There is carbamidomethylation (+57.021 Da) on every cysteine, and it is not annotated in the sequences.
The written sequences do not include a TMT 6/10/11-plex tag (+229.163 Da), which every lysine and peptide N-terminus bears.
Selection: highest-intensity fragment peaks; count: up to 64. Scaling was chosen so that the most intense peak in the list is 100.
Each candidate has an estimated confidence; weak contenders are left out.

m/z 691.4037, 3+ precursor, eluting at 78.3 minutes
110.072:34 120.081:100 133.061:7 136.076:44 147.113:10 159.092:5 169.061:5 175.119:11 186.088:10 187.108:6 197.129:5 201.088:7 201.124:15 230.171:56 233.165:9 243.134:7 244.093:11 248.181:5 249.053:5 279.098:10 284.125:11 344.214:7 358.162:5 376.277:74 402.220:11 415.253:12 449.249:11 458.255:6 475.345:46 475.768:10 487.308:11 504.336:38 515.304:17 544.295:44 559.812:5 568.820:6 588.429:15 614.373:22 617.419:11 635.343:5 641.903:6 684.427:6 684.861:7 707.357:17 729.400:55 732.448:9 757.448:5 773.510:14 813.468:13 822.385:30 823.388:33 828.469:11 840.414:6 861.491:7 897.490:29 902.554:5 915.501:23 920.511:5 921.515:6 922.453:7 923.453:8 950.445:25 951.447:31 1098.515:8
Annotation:
whole tag 230.171
y1 376.277
b2 402.220
y2 475.345
a3 487.308
b3 515.304
y3 588.429
b4 614.373
b5 729.400
y5 773.510
b6 828.469
b7-H2O 897.490
y6 902.554
b7 915.501
Suggested sequence: GDLVDVSLAAEGQIVK
Probability correct: 0.99
Molecular formula: C86[13C]8H160N20[15N]2O29
Monoisotopic mass: 2071.1931 Da
Share of listed intensity explained: 35%
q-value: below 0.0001
Measured neutral mass: 2071.189 Da
Order taken from the database: G1-D2, L8-A10, G12-Q13

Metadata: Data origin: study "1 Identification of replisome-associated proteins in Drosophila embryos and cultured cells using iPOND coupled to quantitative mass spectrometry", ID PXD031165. The origin of the sample is Drosophila melanogaster. Experimental condition: extract: iPOND streptavidin pull-down of EdU-labelled nascent chromatin; multiplexed conditions: EdU pulse and thymidine chase replicates. The protease used was trypsin. Fragmented using HCD.